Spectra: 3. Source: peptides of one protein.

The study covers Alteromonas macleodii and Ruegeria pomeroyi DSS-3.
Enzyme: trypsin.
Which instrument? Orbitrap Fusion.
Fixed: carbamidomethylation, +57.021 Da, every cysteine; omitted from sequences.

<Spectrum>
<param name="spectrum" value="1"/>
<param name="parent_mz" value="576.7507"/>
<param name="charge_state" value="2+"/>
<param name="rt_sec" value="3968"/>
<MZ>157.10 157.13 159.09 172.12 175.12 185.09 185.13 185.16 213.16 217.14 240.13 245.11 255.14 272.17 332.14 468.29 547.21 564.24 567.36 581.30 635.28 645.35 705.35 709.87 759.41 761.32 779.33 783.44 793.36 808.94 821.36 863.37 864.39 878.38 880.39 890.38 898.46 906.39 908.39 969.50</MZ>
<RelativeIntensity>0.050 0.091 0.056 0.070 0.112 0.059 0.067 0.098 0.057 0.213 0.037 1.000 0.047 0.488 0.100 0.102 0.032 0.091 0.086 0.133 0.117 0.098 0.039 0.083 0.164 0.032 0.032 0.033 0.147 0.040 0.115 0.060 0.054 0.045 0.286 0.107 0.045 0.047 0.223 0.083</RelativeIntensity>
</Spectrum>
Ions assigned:
y2 245.11
a7 880.39
b7 908.39
a6 793.36
b5 635.28
b6 821.36
b7-H2O 890.38
y3 332.14
b4 564.24
imm W 159.09
b4-NH3 547.21
ID: RDYEAWSPE
Match confidence: 99%
Likely co-fragmented peptide: ALADTDVPVPR (2+), giving y1 175.12, b2 185.13, y2 272.17, y4 468.29, y5 567.36, y7 783.44, y8 898.46, y9 969.50

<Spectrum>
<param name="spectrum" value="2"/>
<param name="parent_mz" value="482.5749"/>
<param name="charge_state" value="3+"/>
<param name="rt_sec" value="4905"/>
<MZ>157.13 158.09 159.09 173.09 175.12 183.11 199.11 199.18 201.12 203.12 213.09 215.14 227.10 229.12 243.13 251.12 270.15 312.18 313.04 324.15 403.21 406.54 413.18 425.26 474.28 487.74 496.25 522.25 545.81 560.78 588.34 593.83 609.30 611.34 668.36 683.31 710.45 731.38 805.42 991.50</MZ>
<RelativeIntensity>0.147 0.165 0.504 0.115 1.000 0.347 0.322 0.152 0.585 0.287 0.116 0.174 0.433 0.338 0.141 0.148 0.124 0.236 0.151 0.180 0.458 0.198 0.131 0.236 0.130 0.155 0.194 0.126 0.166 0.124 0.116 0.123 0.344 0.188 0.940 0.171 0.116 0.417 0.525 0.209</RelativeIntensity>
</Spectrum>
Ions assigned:
y1 175.12
y5 668.36
a2 201.12
y6 805.42
imm W 159.09
y6^2 403.21
internal-PE 227.10
y9^2 609.30
b2 229.12
internal-PE-CO 199.11
y2 312.18
y3 425.26
y7 991.50
y9^3 406.54
y7^2 496.25
y4 611.34
internal-WH 324.15
y1-NH3 158.09
y7-NH3^2 487.74
internal-PEW 413.18
y8^2 560.78
internal-DP 213.09
ID: IDPEWHGWLHR
Match confidence: 99%

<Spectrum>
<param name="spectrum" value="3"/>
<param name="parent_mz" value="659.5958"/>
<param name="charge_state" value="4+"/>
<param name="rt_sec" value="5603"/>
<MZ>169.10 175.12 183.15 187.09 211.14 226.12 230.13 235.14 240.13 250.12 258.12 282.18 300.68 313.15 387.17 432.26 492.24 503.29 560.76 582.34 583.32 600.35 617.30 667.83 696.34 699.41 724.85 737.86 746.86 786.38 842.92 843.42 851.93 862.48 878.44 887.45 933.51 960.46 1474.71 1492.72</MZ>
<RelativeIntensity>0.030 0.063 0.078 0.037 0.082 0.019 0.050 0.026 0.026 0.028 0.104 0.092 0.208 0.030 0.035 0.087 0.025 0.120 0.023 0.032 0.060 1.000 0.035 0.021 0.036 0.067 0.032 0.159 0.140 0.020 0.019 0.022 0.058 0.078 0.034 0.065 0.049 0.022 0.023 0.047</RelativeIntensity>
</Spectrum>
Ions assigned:
y6 600.35
y6^2 300.68
b13-H2O^2 737.86
b13^2 746.86
y5 503.29
b2 258.12
internal-PLA 282.18
y4 432.26
internal-PL 211.14
internal-PL-CO 183.15
y8 862.48
y7 699.41
b16^2 887.45
y1 175.12
y6-NH3 583.32
b15^2 851.93
a2 230.13
y9 933.51
b13 1492.72
b12^2 696.34
b10^2 617.30
b3 387.17
b16-H2O^2 878.44
y6-H2O 582.34
internal-PA 169.10
internal-PAGS 313.15
b13-H2O 1474.71
b9^2 560.76
b15-NH3^2 843.42
b17-NH3^2 960.46
b11^2 667.83
b14-H2O^2 786.38
internal-PAG 226.12
b15-H2O^2 842.92
ID: AWEKPHQENLTGTPLAYVPAGSLR
Match confidence: 99%

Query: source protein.
NADH dehydrogenase subunit, putative (SPO1006, Q5LUP7, Ruegeria pomeroyi).

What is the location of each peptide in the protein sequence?
IDPEWHGWLHR (63-73), AWEKPHQENLTGTPLAYVPAGSLR (88-111), RDYEAWSPE (119-127).

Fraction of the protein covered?
Sequence coverage is 35% (44 of 127 residues).